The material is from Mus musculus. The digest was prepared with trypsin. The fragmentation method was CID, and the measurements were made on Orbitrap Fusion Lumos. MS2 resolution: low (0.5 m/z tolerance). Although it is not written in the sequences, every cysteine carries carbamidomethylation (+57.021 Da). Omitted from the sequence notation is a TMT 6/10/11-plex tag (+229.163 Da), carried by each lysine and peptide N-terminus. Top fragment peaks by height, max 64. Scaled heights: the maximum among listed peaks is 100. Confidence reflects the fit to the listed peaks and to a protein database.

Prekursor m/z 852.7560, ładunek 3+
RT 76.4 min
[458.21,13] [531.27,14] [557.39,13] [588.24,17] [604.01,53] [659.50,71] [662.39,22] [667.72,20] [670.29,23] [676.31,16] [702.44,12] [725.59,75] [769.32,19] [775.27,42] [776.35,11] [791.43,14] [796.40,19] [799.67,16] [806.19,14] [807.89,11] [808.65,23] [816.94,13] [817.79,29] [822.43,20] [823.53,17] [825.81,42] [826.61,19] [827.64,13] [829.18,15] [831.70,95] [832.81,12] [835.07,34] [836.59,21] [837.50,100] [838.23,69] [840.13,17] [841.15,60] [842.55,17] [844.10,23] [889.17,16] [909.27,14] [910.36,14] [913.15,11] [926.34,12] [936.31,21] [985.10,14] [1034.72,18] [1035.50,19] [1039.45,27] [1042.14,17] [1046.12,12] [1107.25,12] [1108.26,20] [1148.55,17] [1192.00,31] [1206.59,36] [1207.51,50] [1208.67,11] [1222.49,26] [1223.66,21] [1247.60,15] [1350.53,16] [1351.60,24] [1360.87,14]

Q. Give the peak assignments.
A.
- y4, 588.24
- y6 +IH, 838.23
- y7 +A, 909.27
- y10 +PAE, 1206.59
- y10²⁺, 604.01
- y11²⁺ +Q, 667.72
- y12²⁺ +D, 725.59
- b3 +ETA, 531.27
- b4 +M, 662.39
- b5 +I, 775.27
- b8 +NW(+31.99)D, 1222.49
- b9 +Q, 1350.53
- b15²⁺, 985.10
- b16²⁺ +N, 1042.14
- b18²⁺ +WI, 1192.00
- b9²⁺ or y16³⁺, 676.31
- b5+i, 776.35
- b8+i, 1223.66

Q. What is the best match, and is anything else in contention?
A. {"ETAMINW(+31.99)DQPAEAIHNWIR": 0.85, "none of these": 0.15}